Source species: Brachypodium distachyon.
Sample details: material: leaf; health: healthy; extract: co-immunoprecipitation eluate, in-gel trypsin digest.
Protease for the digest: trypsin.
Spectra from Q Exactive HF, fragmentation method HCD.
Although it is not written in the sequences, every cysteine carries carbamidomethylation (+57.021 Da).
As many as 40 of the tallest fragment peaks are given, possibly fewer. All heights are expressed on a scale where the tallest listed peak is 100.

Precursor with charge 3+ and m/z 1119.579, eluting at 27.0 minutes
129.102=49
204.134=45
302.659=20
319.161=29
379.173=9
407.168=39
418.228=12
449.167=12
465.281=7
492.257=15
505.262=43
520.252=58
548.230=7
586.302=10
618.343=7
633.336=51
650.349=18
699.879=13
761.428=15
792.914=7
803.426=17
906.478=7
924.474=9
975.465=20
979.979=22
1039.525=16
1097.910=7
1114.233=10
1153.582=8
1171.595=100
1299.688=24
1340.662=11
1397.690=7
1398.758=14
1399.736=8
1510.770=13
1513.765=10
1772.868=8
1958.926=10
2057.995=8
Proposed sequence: (-17.03)-QASHLLKYDSTLGIFDADVKPVGDNAISVDGK (0.99)
Mods: cyclisation to pyroglutamate on the N-terminus
Molecular formula: C149H234N38O50
Monoisotopic mass: 3355.6936 Da
Bonds covered: 19 of 31
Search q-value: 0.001
Protein match: Glyceraldehyde-3-phosphate dehydrogenase (LOC100846055, A0A0Q3GPX9)
Taxon: Brachypodium distachyon
Neutral mass: 3355.715 Da
Ion assignments:
- y2, 204.134
- y3, 319.161
- y4, 418.228
- y5, 505.262
- y6, 618.343
- y8, 803.426
- y10, 975.465
- y12, 1171.595
- y12++, 586.302
- y13, 1299.688
- y13++, 650.349
- y14, 1398.758
- y14++, 699.879
- y15, 1513.765
- y16++, 792.914
- b4, 407.168
- b5, 520.252
- b6, 633.336
- b7, 761.428
- b9, 1039.525
- b13, 1397.690
- b14, 1510.770
- b16, 1772.868
- b18, 1958.926
- b18++, 979.979
- b19, 2057.995
- y1-H2O, 129.102
- y12-H2O, 1153.582
- b8-H2O, 906.478
- a4, 379.173
- a5, 492.257
- internal FDAD, 449.167